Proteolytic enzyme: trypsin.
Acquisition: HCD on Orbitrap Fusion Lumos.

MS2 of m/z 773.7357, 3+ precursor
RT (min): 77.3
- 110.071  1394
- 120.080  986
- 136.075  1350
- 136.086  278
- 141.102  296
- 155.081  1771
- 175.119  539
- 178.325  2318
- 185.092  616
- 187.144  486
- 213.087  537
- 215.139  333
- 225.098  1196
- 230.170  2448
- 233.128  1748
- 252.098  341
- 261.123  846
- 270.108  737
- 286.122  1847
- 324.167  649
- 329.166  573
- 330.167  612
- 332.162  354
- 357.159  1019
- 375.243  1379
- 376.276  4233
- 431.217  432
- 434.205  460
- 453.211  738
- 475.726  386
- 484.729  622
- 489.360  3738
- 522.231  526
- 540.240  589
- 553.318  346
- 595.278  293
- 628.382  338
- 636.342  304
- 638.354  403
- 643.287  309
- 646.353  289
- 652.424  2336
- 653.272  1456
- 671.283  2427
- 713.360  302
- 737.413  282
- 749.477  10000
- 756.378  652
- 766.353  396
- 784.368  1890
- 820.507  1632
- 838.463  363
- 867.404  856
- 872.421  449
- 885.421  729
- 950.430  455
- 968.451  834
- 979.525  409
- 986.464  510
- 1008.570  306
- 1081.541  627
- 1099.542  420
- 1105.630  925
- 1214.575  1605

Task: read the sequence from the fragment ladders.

A neutral mass of 2318.185 Da follows from the precursor at m/z 773.7357 with charge 3+.

Beginning at water plus a proton (19.018), read the y ions from the C-terminus:
y1 376.276: +357.258 = K(+229.16)
y2 489.360: +113.084 = L/I
y3 652.424: +163.064 = Y
y4 749.477: +97.053 = P
y5 820.507: +71.030 = A
y7 1008.570: +188.063 = a gap (could be G + M, or S + T, in either order)
y8 1105.630: +97.060 = P
Step from the final y ion to the whole peptide (MH+): 1213.56 = a gap, left open

Start at 1.007 (a proton) and follow the b series from the N-terminus:
b2 225.098: +224.091 = a gap (could be H + S, in either order)
b3 324.167: +99.069 = V
b4 453.211: +129.044 = E
b5 540.240: +87.029 = S
b6 671.283: +131.043 = M
b7 784.368: +113.085 = L/I
b8 885.421: +101.053 = T
b9 986.464: +101.043 = T
b10 1099.542: +113.078 = L/I
b11 1214.575: +115.033 = D

Putting the steps together: [224.091]VESMLTTLDP[188.063]APYLK(tmt). This is not a full sequence. I and L are not distinguished.

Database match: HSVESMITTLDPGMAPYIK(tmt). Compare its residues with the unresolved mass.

HS weighs 224.091, for the gap of 224.091.
GM weighs 188.062, for the gap of 188.063.
Total: 2318.185 Da calculated, 2318.185 Da from the precursor.

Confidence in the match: almost certain, 99%
Assigned peaks:
* 110.071 = imm(H)
* 136.075 = imm(Y)
* 155.081 = PG internal
* 185.092 = DP-CO internal
* 187.144 = IT-CO internal
* 213.087 = DP internal
* 215.139 = IT internal
* 225.098 = b2
* 230.170 = whole tag
* 233.128 = PY-CO internal
* 261.123 = PY internal
* 270.108 = DPG internal
* 286.122 = PGM internal
* 324.167 = b3
* 330.167 = TLD internal
* 332.162 = SMI internal
* 357.159 = PGMA internal
* 375.243 = y4++
* 376.276 = y1
* 431.217 = TTLD internal
* 434.205 = b8-H2O++
* 453.211 = b4
* 484.729 = b9-H2O++
* 489.360 = y2
* 522.231 = b5-H2O
* 540.240 = b5
* 553.318 = y8++
* 643.287 = a6
* 652.424 = y3
* 653.272 = b6-H2O
* 671.283 = b6
* 749.477 = y4
* 766.353 = b7-H2O
* 784.368 = b7
* 820.507 = y5
* 867.404 = b8-H2O
* 885.421 = b8
* 968.451 = b9-H2O
* 986.464 = b9
* 1008.570 = y7
* 1081.541 = b10-H2O
* 1099.542 = b10
* 1105.630 = y8
* 1214.575 = b11